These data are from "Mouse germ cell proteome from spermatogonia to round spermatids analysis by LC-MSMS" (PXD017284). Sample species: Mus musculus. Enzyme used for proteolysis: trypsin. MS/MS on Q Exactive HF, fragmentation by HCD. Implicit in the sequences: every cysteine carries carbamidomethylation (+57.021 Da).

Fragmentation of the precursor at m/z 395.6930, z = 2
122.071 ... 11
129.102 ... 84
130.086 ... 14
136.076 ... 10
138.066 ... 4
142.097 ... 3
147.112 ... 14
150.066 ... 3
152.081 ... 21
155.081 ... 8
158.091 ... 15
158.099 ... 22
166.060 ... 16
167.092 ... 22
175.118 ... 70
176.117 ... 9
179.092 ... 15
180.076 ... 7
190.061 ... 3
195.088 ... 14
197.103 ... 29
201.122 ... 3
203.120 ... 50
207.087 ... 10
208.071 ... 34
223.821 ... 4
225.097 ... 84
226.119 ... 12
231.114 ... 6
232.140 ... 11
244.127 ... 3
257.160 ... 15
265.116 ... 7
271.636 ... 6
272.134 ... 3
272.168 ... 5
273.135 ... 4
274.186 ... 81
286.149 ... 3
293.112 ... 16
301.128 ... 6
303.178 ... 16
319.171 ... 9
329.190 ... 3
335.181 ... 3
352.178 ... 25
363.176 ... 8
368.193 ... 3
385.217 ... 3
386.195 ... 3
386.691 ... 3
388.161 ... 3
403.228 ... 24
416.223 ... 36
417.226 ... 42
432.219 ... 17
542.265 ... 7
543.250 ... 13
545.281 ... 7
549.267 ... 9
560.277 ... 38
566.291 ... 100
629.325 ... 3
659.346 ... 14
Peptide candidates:
1. MVQEAGR (90%)
Mods: none; Calculated monoisotopic mass: 789.3803 Da; Error: -11.2 ppm; Cleavages seen: 6 of 6; Order not shown by the fragments: none
Matched peaks: 175.118 [y1], 203.120 [a2], 560.277 [y5], 432.219 [y4], 303.178 [y3], 158.091 [y1-NH3], 659.346 [y6], 543.250 [y5-NH3], 232.140 [y2], 542.265 [y5-H2O], 231.114 [b2], 271.636 [y5-H2O 2+], 286.149 [y3-NH3], 386.691 [p-H2O 2+]